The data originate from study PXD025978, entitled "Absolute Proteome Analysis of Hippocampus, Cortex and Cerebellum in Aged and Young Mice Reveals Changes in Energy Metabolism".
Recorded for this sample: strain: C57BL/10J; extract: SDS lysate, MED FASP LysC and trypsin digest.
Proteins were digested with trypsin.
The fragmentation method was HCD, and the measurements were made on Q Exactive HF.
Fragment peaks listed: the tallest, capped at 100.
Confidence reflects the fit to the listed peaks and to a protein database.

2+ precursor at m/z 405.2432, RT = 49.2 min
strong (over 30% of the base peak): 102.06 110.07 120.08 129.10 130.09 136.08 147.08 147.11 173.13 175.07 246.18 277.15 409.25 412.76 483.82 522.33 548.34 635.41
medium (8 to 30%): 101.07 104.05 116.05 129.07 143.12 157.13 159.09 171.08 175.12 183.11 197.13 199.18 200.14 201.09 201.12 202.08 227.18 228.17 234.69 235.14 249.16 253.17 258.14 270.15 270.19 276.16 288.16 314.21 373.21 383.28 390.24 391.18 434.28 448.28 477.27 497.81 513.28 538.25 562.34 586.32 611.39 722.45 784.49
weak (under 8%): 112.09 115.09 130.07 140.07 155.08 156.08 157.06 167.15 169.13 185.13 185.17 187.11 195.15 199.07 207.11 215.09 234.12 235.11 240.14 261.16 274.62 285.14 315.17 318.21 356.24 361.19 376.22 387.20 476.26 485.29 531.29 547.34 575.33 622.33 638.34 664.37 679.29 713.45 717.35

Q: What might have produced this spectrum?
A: SSILYVK
Chance of being right: 0.99
Other contenders: -

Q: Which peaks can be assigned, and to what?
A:
- y1, 147.11
- y1-H2O, 129.10
- y4, 522.33
- a2, 147.08
- Imm-Y, 136.08
- y1-NH3, 130.09
- y5, 635.41
- y2, 246.18
- y3, 409.25
- b2, 175.07
- y6, 722.45
- internal ILY, 390.24
- b3-H2O, 270.15
- internal SIL, 314.21
- internal SILY, 477.27
- b3, 288.16
- y2-H2O, 228.17
- b2-H2O, 157.06
- internal LYV, 376.22
- y5^2+, 318.21

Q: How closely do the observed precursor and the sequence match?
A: Theoretical m/z = 405.2420, thus error = +3.0 ppm.

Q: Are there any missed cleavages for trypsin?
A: No.